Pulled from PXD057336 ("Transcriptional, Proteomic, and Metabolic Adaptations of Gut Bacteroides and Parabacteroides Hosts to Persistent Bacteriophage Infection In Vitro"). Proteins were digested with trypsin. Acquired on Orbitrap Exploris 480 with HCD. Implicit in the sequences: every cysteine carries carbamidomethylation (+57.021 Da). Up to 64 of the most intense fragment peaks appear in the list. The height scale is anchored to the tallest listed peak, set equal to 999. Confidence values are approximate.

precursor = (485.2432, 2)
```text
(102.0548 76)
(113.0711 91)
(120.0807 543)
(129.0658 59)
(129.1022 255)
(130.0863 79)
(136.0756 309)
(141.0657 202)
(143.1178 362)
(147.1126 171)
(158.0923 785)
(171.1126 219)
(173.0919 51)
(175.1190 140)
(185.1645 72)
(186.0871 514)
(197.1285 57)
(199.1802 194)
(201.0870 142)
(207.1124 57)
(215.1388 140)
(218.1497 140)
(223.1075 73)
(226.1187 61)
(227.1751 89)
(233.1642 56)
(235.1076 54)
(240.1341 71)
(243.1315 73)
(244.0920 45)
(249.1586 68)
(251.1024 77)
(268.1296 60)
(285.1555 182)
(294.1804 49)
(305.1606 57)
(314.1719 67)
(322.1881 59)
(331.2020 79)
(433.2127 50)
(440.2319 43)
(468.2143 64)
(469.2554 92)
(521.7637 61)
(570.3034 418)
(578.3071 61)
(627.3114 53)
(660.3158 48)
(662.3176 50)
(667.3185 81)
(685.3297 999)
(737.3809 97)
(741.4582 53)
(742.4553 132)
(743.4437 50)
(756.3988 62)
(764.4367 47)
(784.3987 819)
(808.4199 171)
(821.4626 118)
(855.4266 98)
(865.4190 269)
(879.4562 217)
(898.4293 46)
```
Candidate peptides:
- NAVDTFFR (near certain, 99%)
Modified residues: none; Error: +0.3 ppm; Explained intensity: 53%; Protein: site-specific DNA-methyltransferase (adenine-specific) (GKD59_09700, A0A6I2MVL8); Taxon: Parabacteroides distasonis; Neutral mass: 968.472 Da; Stretches of unproven order: N1-A2
Interpreted peaks: {"120.0807": "imm(F)", "143.1178": "int AV-CO", "158.0923": "a2+", "171.1126": "int AV", "175.1190": "y1+", "186.0871": "b2+", "268.1296": "b3-NH3+", "285.1555": "b3+", "305.1606": "y2-NH3+", "322.1881": "y2+", "469.2554": "y3+", "570.3034": "y4+", "667.3185": "y5-H2O+", "685.3297": "y5+", "784.3987": "y6+"}